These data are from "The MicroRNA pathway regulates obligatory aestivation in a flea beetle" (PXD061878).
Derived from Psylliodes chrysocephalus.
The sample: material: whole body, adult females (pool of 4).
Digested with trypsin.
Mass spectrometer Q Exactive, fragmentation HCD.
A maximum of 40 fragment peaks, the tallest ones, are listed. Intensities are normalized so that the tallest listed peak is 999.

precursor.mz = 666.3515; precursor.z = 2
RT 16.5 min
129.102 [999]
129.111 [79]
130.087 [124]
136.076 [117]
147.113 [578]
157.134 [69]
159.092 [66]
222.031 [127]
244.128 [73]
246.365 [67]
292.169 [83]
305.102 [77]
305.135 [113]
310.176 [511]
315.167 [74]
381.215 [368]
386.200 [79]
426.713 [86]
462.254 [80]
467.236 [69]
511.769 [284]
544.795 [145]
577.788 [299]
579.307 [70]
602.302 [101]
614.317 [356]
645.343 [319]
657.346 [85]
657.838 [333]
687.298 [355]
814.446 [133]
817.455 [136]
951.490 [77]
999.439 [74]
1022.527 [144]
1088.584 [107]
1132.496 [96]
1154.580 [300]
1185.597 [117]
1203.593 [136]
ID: KDAAEHSLVAYK - 99%
Molecular formula: C59H94N16O19 | Calculated monoisotopic mass: 1330.6881 Da | Matched intensity: 63% | Organism: Psylliodes chrysocephalus
What each peak is:
mz,ion
129.10,y1-18
130.09,y1-17
136.08,imm Y
147.11,y1
244.13,b2
310.18,y2
315.17,b3
381.22,y3
386.20,b4
426.71,b8(2+)
467.24,b9-18(2+)
511.77,b10(2+)
544.80,y10(2+)
602.30,y11(2+)
657.35,precursor-18(2+)
657.84,precursor-17(2+)
817.46,y7
951.49,b9
1022.53,b10
1088.58,y10
1185.60,b11
1203.59,y11